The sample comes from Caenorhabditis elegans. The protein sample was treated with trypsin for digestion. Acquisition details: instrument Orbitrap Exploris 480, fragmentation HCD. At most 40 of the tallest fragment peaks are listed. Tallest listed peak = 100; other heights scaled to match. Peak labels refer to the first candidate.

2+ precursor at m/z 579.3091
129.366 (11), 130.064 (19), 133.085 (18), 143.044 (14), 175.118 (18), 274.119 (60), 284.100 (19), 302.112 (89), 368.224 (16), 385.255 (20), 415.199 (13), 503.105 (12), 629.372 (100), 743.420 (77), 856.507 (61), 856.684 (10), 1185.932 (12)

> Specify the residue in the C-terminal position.
Arginine, R.

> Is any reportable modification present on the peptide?
No modification to report.

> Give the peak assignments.
* 175.118 = y1+
* 385.255 = y3+
* 629.372 = y5+
* 743.420 = y6+
* 856.507 = y7+
* 302.112 = b2+
* 415.199 = b3+
* 368.224 = y3-NH3+
* 284.100 = b2-H2O+
* 274.119 = a2+

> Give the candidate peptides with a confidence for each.
DWLNPFPIR, probability 0.99